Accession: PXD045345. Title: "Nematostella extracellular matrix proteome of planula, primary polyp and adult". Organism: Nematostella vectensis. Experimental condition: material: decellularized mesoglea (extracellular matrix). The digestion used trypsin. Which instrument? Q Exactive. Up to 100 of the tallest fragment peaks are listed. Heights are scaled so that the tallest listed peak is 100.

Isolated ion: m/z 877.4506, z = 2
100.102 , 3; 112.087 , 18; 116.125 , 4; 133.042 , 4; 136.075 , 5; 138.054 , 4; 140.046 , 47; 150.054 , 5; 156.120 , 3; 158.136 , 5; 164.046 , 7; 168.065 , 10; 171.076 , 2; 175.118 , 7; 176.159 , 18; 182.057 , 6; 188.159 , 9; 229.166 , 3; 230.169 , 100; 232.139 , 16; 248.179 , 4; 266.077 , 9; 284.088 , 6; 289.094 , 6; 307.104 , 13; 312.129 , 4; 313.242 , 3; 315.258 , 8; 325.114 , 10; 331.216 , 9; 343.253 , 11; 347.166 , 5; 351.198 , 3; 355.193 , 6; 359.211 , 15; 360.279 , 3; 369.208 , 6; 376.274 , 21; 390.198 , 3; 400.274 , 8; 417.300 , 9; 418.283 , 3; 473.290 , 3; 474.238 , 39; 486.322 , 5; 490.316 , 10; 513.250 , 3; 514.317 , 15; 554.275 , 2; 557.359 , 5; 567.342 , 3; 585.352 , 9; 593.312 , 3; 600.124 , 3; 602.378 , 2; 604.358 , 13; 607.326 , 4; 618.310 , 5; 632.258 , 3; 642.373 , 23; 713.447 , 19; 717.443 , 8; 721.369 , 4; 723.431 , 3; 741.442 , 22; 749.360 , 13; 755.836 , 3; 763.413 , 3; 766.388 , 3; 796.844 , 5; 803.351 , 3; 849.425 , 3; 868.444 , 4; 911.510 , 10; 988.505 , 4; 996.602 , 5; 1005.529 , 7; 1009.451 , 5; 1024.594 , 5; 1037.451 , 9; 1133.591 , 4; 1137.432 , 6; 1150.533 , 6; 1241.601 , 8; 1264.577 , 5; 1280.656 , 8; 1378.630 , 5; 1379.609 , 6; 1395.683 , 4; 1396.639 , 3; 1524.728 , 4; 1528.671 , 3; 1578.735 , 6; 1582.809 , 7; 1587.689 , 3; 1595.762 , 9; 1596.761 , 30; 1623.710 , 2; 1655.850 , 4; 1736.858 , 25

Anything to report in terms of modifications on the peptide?
Yes, this peptide has a TMT 6/10/11-plex tag on the N-terminus, carbamidomethylation on C6 and a TMT 6/10/11-plex tag on K10.

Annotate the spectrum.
[(376.27, "y1"), (490.32, "y2"), (604.36, "y3"), (717.44, "y4"), (1005.53, "y6"), (1133.59, "y7"), (1280.66, "y8"), (1395.68, "y9"), (359.21, "b1"), (474.24, "b2"), (749.36, "b4"), (1037.45, "b6"), (1150.53, "b7"), (1264.58, "b8"), (1378.63, "b9"), (473.29, "y2-NH3"), (988.51, "y6-NH3"), (331.22, "a1"), (593.31, "a3"), (721.37, "a4"), (1009.45, "a6"), (868.44, "precursor-H2O++"), (133.04, "imm C(cam)"), (230.17, "whole tag")]

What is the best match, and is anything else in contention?
1) [+229.1629]-EDFQQC[+57.0215]LNNK[+229.1629]	0.99

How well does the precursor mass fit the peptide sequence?
That is an error of -0.2 ppm, since the calculated m/z is 877.4508.

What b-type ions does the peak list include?
b1, b2, b4, b6, b7, b8 and b9.

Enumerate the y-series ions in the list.
y1, y2, y3, y4, y6, y7, y8 and y9.